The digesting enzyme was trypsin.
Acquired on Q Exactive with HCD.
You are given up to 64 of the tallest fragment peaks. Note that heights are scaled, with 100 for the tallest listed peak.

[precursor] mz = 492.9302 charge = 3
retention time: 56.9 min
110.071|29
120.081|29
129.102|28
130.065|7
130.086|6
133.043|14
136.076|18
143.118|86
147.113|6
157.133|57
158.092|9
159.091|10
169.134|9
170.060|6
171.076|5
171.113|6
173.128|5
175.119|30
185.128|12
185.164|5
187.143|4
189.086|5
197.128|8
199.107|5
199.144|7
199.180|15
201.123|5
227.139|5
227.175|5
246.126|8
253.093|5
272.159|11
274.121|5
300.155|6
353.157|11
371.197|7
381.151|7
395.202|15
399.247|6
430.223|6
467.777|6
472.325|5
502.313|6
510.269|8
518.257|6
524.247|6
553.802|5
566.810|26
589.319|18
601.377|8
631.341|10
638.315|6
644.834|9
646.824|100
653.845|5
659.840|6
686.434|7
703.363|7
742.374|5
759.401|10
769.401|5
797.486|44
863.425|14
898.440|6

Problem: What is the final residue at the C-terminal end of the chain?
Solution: R, that is, arginine.

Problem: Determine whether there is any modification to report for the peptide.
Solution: Yes. Present: carbamidomethylation on the N-terminus.

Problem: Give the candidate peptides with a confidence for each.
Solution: (+57.02)-LEAGDHPVELLAR (strong, 85%)

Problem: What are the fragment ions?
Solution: a1 = 143.118, y7 = 797.486, y1 = 175.119, H immonium = 110.071, y11 2+ = 589.319, a2 = 272.159, y12-H2O 2+ = 644.834, y1-NH3 = 158.092, internal AGDH = 381.151, b3 = 371.197, b2 = 300.155, y8 2+ = 467.777, y7 2+ = 399.247, b1 = 171.113, y4 = 472.325, y12 2+ = 653.845, y10 2+ = 553.802

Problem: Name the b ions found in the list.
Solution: b1, b2 and b3.

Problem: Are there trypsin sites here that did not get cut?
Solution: None present.